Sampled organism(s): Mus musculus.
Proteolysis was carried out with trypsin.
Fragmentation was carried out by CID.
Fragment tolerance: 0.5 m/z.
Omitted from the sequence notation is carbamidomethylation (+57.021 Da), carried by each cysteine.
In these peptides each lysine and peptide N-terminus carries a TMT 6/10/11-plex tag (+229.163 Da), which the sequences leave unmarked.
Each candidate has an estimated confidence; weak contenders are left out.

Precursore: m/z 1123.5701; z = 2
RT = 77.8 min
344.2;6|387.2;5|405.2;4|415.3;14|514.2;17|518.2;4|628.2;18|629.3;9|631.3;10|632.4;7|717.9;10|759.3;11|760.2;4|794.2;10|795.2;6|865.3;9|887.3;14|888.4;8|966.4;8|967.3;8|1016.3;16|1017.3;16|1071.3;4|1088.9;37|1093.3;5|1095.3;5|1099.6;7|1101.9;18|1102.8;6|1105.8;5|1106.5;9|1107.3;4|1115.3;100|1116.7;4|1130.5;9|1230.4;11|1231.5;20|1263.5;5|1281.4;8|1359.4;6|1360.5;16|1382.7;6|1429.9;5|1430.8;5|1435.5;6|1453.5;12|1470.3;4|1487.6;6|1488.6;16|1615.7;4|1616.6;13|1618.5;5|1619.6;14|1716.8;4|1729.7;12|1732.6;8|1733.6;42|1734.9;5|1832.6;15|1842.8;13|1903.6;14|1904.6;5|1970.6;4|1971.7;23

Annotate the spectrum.
1115.3 parent-NH3++ | 628.2 b4 | 514.2 b3 | 1016.3 b7 | 887.3 b6 | 415.3 b2 | 1230.4 y10 | 759.3 b5 | 631.3 y5 | 794.2 y6 | 865.3 y7 | 629.3 b4 iso1 | 888.4 b6 iso1 | 1732.6 y14 | 966.4 y8 | 1487.6 y12 | 1359.4 y11 | 344.2 b1 | 1435.5 b11-NH3 | 795.2 y6 iso1 | 1263.5 b9-NH3 | 518.2 y4 | 405.2 y3 | 1615.7 b12 | 760.2 b5 iso1

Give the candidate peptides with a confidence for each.
NAVNMQETYTAYLIETR, confident, 99%

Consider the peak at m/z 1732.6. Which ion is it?
The identity of the m/z 1732.6 peak is y14: the last 14 residues (NMQETYTAYLIETR), charge 1+.

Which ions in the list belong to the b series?
b1, b2, b3, b4, b5, b6, b7 and b12.

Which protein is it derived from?
Sorting nexin-4 (Snx4, Q91YJ2), residues 72 to 88; it is shared, with other genes numbering 1.